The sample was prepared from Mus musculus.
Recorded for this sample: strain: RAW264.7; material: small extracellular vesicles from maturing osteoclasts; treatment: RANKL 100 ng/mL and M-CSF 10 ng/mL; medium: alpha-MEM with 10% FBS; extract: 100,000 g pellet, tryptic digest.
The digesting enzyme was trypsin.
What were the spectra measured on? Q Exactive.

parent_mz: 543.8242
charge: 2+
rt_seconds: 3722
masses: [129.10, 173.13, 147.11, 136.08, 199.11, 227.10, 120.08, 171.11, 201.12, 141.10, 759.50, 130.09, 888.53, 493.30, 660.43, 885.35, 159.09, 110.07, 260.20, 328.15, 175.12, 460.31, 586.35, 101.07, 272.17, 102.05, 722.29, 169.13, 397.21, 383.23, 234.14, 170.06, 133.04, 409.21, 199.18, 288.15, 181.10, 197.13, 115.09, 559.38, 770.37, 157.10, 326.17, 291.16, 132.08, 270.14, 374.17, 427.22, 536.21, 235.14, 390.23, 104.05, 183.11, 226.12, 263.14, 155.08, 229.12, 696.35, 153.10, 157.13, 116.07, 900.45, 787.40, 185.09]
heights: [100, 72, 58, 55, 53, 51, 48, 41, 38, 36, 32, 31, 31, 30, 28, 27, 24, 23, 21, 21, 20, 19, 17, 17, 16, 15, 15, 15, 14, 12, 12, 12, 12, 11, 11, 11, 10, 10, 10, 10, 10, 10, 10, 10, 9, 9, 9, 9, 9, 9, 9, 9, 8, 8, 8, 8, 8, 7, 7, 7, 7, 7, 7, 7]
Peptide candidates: {"TPEVTVSIIK": "99%"}
Theoretical neutral mass: 1085.6332 Da
From protein: U3 small nucleolar RNA-associated protein 15 homolog (Utp15, Q8C7V3)
Location: 389-398
Protein's organism: Mus musculus
Measured neutral mass: 1085.634 Da
Stretches of unproven order: S7-I8
Marked peaks: 102.05 E immonium, 129.10 y(1)-H2O, 130.09 y(1)-NH3, 147.11 y(1), 171.11 a(2), 181.10 b(2)-H2O, 199.11 b(2), 260.20 y(2), 270.14 int. TVS-H2O, 288.15 int. TVS, 326.17 int. PEV, 328.15 b(3), 409.21 b(4)-H2O, 427.22 b(4), 460.31 y(4), 493.30 y(9) 2+, 559.38 y(5), 660.43 y(6), 696.35 b(7)-H2O, 759.50 y(7), 888.53 y(8)